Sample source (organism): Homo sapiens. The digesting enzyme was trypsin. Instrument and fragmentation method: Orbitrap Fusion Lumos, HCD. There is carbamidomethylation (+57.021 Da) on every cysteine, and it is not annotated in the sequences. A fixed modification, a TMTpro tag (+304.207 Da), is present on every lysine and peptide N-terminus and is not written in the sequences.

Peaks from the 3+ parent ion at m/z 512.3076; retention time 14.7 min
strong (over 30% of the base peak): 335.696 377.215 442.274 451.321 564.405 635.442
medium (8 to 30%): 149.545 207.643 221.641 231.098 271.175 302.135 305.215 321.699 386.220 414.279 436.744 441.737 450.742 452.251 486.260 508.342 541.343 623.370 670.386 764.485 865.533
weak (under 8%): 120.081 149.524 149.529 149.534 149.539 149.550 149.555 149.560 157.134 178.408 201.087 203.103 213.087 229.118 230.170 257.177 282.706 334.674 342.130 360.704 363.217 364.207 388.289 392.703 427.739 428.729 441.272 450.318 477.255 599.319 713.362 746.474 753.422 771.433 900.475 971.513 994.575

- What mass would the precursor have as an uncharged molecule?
  Neutral mass: 1533.901 Da; formula: (m/z − 1.00728) × 3.

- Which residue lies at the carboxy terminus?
  Lysine (K)

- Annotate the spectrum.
  451.321  y1 +K
564.405  y2 +L
282.706  y2²⁺
635.442  y3 +A
764.485  y4 +E
865.533  y5 +T
994.575  y6 +E
442.274  b1 +H
221.641  b1²⁺
541.343  b2 +V
271.175  b2²⁺
670.386  b3 +E
335.696  b3²⁺
771.433  b4 +T
386.220  b4²⁺
900.475  b5 +E
450.742  b5²⁺
971.513  b6 +A
486.260  b6²⁺
746.474  y4-H2O
753.422  b4-H2O
377.215  b4-H2O²⁺
441.737  b5-H2O²⁺
477.255  b6-H2O²⁺
414.279  a1
201.087  int(EA)
203.103  int(ET-CO)
213.087  int(ET-H2O)
229.118  int(VE)
231.098  int(ET)
302.135  int(TEA)
305.215  tag ion

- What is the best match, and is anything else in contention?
  * HVETEALK (prob. 0.99)

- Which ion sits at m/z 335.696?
  m/z 335.696 is identified as b3²⁺, representing the first 3 residues (HVE), charge 2+.